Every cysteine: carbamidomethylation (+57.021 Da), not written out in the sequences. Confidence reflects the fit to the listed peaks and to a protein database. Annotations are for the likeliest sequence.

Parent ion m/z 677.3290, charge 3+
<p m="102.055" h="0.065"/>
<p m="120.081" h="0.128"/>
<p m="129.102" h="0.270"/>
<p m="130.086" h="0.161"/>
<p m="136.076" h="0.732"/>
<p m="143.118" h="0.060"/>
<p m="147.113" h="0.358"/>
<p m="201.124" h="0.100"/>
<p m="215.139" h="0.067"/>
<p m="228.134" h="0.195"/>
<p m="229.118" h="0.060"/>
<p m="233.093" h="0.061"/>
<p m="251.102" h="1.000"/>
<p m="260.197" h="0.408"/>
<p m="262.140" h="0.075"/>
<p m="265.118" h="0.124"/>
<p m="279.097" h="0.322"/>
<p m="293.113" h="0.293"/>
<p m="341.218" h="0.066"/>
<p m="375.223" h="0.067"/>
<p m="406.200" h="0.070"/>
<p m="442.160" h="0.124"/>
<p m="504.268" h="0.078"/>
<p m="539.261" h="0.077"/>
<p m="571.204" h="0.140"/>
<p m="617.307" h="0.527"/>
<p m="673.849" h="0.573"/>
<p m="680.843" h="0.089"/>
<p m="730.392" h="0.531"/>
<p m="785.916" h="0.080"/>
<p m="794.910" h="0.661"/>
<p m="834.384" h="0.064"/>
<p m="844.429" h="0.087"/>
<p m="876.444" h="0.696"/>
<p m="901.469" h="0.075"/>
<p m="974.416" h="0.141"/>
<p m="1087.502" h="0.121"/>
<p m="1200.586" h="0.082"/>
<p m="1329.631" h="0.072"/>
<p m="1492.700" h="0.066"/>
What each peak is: Imm-E (102.055), y(1)-H2O (129.102), y(1)-NH3 (130.086), Imm-Y (136.076), y(1) (147.113), int(DL-CO) (201.124), int(DL) (229.118), a(2) (251.102), y(2) (260.197), int(YE-CO) (265.118), b(2) (279.097), int(YE) (293.113), y(3) (375.223), int(YEI) (406.200), b(3) (442.160), y(4) (504.268), y(10)++ (539.261), b(4) (571.204), y(12)++ (617.307), y(13)++ (673.849), y(14)++ (730.392), y(15)++ (794.910), y(8) (834.384), y(16)++ (876.444)
Suggested sequence: DYYEILGVSRGASDEDLK
Estimated confidence: 99%
Elemental formula: C88H136N22O33
Monoisotopic mass: 2028.9640 Da
Mass error: +0.6 ppm
Bonds covered: 11 of 17
Protein: DnaJ homolog subfamily B member 12 (DNAJB12, Q9NXW2)
Neutral mass: 2028.965 Da

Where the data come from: Sample organism: Homo sapiens. Conditions of this sample: material: colorectal tissue, microdissected cells (FFPE); clinical group: cancer. Proteolytic enzyme: trypsin. Spectra were acquired by HCD fragmentation.